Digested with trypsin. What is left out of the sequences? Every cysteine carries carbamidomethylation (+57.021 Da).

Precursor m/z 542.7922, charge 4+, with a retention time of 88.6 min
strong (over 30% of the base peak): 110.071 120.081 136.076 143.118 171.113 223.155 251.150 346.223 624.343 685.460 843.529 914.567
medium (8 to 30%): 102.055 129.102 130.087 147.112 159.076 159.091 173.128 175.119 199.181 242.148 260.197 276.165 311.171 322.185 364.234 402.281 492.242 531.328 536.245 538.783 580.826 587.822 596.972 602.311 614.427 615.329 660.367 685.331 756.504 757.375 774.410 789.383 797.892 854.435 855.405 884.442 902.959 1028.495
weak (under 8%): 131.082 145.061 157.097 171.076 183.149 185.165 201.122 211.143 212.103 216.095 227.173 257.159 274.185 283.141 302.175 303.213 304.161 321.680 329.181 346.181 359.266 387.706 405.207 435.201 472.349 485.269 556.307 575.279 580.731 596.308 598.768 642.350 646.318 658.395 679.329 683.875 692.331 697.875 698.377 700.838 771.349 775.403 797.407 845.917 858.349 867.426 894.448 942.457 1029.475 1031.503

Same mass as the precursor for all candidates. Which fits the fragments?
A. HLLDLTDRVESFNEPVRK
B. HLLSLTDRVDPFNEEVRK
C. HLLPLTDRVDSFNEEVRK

It's C: HLLPLTDRVDSFNEEVRK.

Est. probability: 0.99
Annotation: E immonium = 102.055, H immonium = 110.071, F immonium = 120.081, y1-H2O = 129.102, y1-NH3 = 130.087, y1 = 147.112, a2 = 223.155, b2 = 251.150, y4-H2O²⁺ = 257.159, y2 = 303.213, y5-H2O²⁺ = 321.680, b3-H2O = 346.223, b3 = 364.234, y6²⁺ = 387.706, y3 = 402.281, y4 = 531.328, b10²⁺ = 580.826, y15³⁺ = 602.311, b11-H2O²⁺ = 615.329, b11²⁺ = 624.343, y5-H2O = 642.350, y5 = 660.367, b12²⁺ = 697.875, b12²⁺+i = 698.377, y6-NH3 = 757.375, y6 = 774.410, y13-NH3²⁺ = 789.383, y13²⁺ = 797.892, y14-NH3²⁺ = 845.917, y14²⁺ = 854.435, y15-NH3²⁺ = 894.448, y15²⁺ = 902.959
Likely also present: AVASAAAALVLK [z=2] - b2 = 171.113, b3 = 242.148, y2 = 260.197, b4 = 329.181, y3 = 359.266, y4 = 472.349, y6 = 614.427, y7 = 685.460, y9 = 843.529, y10 = 914.567